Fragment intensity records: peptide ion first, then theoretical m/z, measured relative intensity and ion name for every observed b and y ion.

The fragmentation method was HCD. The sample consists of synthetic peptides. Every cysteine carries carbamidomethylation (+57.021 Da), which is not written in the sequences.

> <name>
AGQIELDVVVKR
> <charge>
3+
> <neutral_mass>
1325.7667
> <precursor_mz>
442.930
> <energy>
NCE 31
mz & INTENSITY & ion \\
129.066 & 0.552 & b(2) \\
175.119 & 1.000 & y(1) \\
251.179 & 0.104 & y(4)++ \\
257.124 & 0.642 & b(3) \\
300.713 & 0.403 & y(5)++ \\
303.214 & 0.239 & y(2) \\
358.227 & 0.358 & y(6)++ \\
370.208 & 0.060 & b(4) \\
402.282 & 0.791 & y(3) \\
414.769 & 0.746 & y(7)++ \\
479.290 & 0.955 & y(8)++ \\
501.351 & 0.911 & y(4) \\
535.832 & 0.940 & y(9)++ \\
600.419 & 0.582 & y(5) \\
612.335 & 0.134 & b(6) \\
628.372 & 0.299 & y(11)++ \\
715.446 & 0.985 & y(6) \\
828.530 & 0.911 & y(7) \\
957.573 & 0.507 & y(8) \\
1070.657 & 0.104 & y(9) \\
END

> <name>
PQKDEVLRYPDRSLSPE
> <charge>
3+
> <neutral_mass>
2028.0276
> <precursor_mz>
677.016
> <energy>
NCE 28
mz & INTENSITY & ion \\
148.060 & 0.100 & y(1) \\
226.119 & 0.350 & b(2) \\
245.113 & 0.200 & y(2) \\
671.344 & 0.450 & b(11)++ \\
688.362 & 0.050 & y(6) \\
716.383 & 0.100 & y(12)++ \\
780.904 & 0.200 & y(13)++ \\
838.418 & 0.400 & y(14)++ \\
892.968 & 0.050 & b(15)++ \\
902.465 & 1.000 & y(15)++ \\
966.495 & 0.300 & y(16)++ \\
END

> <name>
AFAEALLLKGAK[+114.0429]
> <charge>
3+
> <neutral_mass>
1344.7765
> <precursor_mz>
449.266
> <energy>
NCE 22
mz & INTENSITY & ion \\
219.113 & 0.680 & b(2) \\
261.156 & 0.210 & y(1) \\
290.150 & 0.110 & b(3) \\
315.700 & 0.010 & y(5)++ \\
332.193 & 0.040 & y(2) \\
372.242 & 0.050 & y(6)++ \\
389.214 & 0.150 & y(3) \\
419.193 & 0.050 & b(4) \\
428.784 & 0.060 & y(7)++ \\
464.303 & 0.170 & y(8)++ \\
490.230 & 0.030 & b(5) \\
517.309 & 0.200 & y(4) \\
528.824 & 0.180 & y(9)++ \\
564.343 & 1.000 & y(10)++ \\
603.314 & 0.040 & b(6) \\
630.393 & 0.450 & y(5) \\
637.877 & 0.100 & y(11)++ \\
716.398 & 0.020 & b(7) \\
743.477 & 0.430 & y(6) \\
856.561 & 0.160 & y(7) \\
927.599 & 0.160 & y(8) \\
1014.598 & 0.020 & b(10) \\
END

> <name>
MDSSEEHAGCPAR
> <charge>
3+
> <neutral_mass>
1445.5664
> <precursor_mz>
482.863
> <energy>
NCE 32
mz & INTENSITY & ion \\
175.119 & 0.170 & y(1) \\
246.156 & 0.020 & y(2) \\
247.075 & 0.270 & b(2) \\
334.107 & 0.030 & b(3) \\
343.209 & 0.260 & y(3) \\
384.682 & 0.460 & y(7)++ \\
449.203 & 0.130 & y(8)++ \\
503.239 & 0.110 & y(4) \\
513.725 & 0.120 & y(9)++ \\
557.241 & 0.260 & y(10)++ \\
560.261 & 0.770 & y(5) \\
600.757 & 0.800 & y(11)++ \\
631.298 & 0.880 & y(6) \\
658.270 & 1.000 & y(12)++ \\
768.357 & 0.390 & y(7) \\
897.400 & 0.160 & y(8) \\
1026.442 & 0.060 & y(9) \\
1113.474 & 0.030 & y(10) \\
END

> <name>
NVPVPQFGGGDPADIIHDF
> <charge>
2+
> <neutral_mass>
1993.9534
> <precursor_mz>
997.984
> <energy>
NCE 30
mz & INTENSITY & ion \\
214.119 & 0.370 & b(2) \\
311.171 & 0.270 & b(3) \\
410.240 & 0.050 & b(4) \\
418.172 & 0.390 & y(3) \\
531.256 & 0.100 & y(4) \\
644.340 & 0.070 & y(5) \\
759.367 & 0.050 & y(6) \\
793.368 & 1.000 & y(15)++ \\
891.428 & 0.110 & y(17)++ \\
927.457 & 0.470 & y(8) \\
1099.505 & 0.030 & y(10) \\
1156.527 & 0.040 & y(11) \\
1213.548 & 0.150 & y(12) \\
1360.617 & 0.220 & y(13) \\
1585.728 & 0.240 & y(15) \\
1781.849 & 0.040 & y(17) \\
END

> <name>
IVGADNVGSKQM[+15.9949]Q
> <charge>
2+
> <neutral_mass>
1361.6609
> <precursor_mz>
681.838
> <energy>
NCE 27
mz & INTENSITY & ion \\
147.076 & 0.080 & y(1) \\
213.160 & 0.440 & b(2) \\
270.181 & 0.200 & b(3) \\
294.112 & 0.100 & y(2) \\
341.218 & 0.080 & b(4) \\
422.170 & 0.080 & y(3) \\
456.245 & 0.100 & b(5) \\
550.265 & 0.110 & y(4) \\
570.288 & 0.090 & b(6) \\
575.761 & 0.150 & y(11)++ \\
608.803 & 0.090 & b(12)++ \\
625.296 & 0.200 & y(12)++ \\
637.297 & 0.130 & y(5) \\
669.357 & 0.180 & b(7) \\
694.319 & 1.000 & y(6) \\
726.378 & 0.030 & b(8) \\
793.387 & 0.170 & y(7) \\
813.410 & 0.010 & b(9) \\
907.430 & 0.160 & y(8) \\
941.505 & 0.040 & b(10) \\
1022.457 & 0.210 & y(9) \\
1069.564 & 0.080 & b(11) \\
1093.494 & 0.060 & y(10) \\
1150.516 & 0.660 & y(11) \\
1216.599 & 0.030 & b(12) \\
1249.584 & 0.020 & y(12) \\
END

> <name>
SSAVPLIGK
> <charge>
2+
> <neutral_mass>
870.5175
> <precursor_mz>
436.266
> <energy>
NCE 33
mz & INTENSITY & ion \\
147.113 & 0.100 & y(1) \\
175.071 & 0.180 & b(2) \\
204.134 & 0.230 & y(2) \\
246.108 & 0.200 & b(3) \\
264.181 & 0.100 & y(5)++ \\
317.218 & 0.400 & y(3) \\
345.177 & 0.020 & b(4) \\
430.302 & 0.100 & y(4) \\
527.355 & 1.000 & y(5) \\
626.424 & 0.160 & y(6) \\
697.461 & 0.160 & y(7) \\
784.493 & 0.030 & y(8) \\
END

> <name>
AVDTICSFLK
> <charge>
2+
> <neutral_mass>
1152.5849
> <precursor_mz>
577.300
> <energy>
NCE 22
mz & INTENSITY & ion \\
147.113 & 0.080 & y(1) \\
171.113 & 0.630 & b(2) \\
260.197 & 0.040 & y(2) \\
286.140 & 0.190 & b(3) \\
384.210 & 0.020 & y(6)++ \\
387.187 & 0.150 & b(4) \\
407.265 & 0.020 & y(3) \\
434.733 & 0.010 & y(7)++ \\
492.247 & 0.090 & y(8)++ \\
494.297 & 0.080 & y(4) \\
500.271 & 0.060 & b(5) \\
541.781 & 0.060 & y(9)++ \\
654.328 & 0.370 & y(5) \\
660.302 & 0.020 & b(6) \\
767.412 & 0.180 & y(6) \\
868.460 & 0.200 & y(7) \\
983.487 & 1.000 & y(8) \\
1007.487 & 0.020 & b(9) \\
END

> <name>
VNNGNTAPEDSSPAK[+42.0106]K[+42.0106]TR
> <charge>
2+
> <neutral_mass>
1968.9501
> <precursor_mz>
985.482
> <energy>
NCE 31
mz & INTENSITY & ion \\
175.119 & 0.020 & y(1) \\
214.119 & 0.030 & b(2) \\
276.167 & 0.030 & y(2) \\
385.183 & 0.010 & b(4) \\
446.272 & 0.060 & y(3) \\
499.226 & 0.020 & b(5) \\
600.274 & 0.010 & b(6) \\
616.378 & 0.030 & y(4) \\
650.331 & 0.050 & y(11)++ \\
671.311 & 0.020 & b(7) \\
685.849 & 0.020 & y(12)++ \\
784.468 & 0.140 & y(6) \\
871.500 & 0.050 & y(7) \\
958.532 & 0.140 & y(8) \\
1073.559 & 0.080 & y(9) \\
1202.601 & 0.030 & y(10) \\
1299.654 & 1.000 & y(11) \\
1370.691 & 0.160 & y(12) \\
1471.739 & 0.070 & y(13) \\
1585.782 & 0.020 & y(14) \\
1642.803 & 0.010 & y(15) \\
END

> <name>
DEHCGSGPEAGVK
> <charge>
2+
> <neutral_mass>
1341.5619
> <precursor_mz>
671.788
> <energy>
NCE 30
mz & INTENSITY & ion \\
147.113 & 0.210 & y(1) \\
246.181 & 0.050 & y(2) \\
303.203 & 0.120 & y(3) \\
374.240 & 0.180 & y(4) \\
382.136 & 0.390 & b(3) \\
520.691 & 0.020 & b(10)++ \\
542.166 & 0.180 & b(4) \\
549.201 & 0.050 & b(11)++ \\
549.753 & 1.000 & y(11)++ \\
599.188 & 0.020 & b(5) \\
600.335 & 0.050 & y(6) \\
614.275 & 0.160 & y(12)++ \\
657.357 & 0.120 & y(7) \\
686.220 & 0.060 & b(6) \\
743.241 & 0.030 & b(7) \\
744.389 & 0.090 & y(8) \\
801.410 & 0.560 & y(9) \\
961.441 & 0.630 & y(10) \\
969.337 & 0.110 & b(9) \\
1040.374 & 0.080 & b(10) \\
1097.395 & 0.160 & b(11) \\
1196.464 & 0.120 & b(12) \\
END

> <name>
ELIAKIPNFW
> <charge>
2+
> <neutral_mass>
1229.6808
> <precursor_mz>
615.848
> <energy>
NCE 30
mz & INTENSITY & ion \\
205.097 & 0.860 & y(1) \\
243.134 & 0.840 & b(2) \\
352.166 & 0.480 & y(2) \\
356.218 & 0.150 & b(3) \\
427.255 & 0.070 & b(4) \\
466.208 & 0.030 & y(3) \\
494.784 & 0.030 & y(8)++ \\
513.803 & 0.010 & b(9)++ \\
555.350 & 0.070 & b(5) \\
563.261 & 1.000 & y(4) \\
668.434 & 0.230 & b(6) \\
676.345 & 0.140 & y(5) \\
804.440 & 0.210 & y(6) \\
875.477 & 0.490 & y(7) \\
879.530 & 0.090 & b(8) \\
988.561 & 0.300 & y(8) \\
1026.598 & 0.080 & b(9) \\
END

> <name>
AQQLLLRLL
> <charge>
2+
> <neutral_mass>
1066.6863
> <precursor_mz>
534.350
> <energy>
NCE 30
mz & INTENSITY & ion \\
132.102 & 0.089 & y(1) \\
200.103 & 0.267 & b(2) \\
245.186 & 0.067 & y(2) \\
328.162 & 0.244 & b(3) \\
401.287 & 0.422 & y(3) \\
412.261 & 0.044 & b(7)++ \\
441.246 & 0.044 & b(4) \\
468.803 & 0.111 & b(8)++ \\
514.371 & 0.978 & y(4) \\
554.330 & 0.022 & b(5) \\
627.455 & 1.000 & y(5) \\
740.539 & 0.689 & y(6) \\
868.598 & 0.645 & y(7) \\
END

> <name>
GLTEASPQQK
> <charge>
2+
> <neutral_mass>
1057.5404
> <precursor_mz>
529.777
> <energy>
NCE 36
mz & INTENSITY & ion \\
147.113 & 0.160 & y(1) \\
171.113 & 0.270 & b(2) \\
272.160 & 0.130 & b(3) \\
275.171 & 0.210 & y(2) \\
403.230 & 0.030 & y(3) \\
500.283 & 1.000 & y(4) \\
587.315 & 0.540 & y(5) \\
658.352 & 0.720 & y(6) \\
787.394 & 0.300 & y(7) \\
888.442 & 0.260 & y(8) \\
END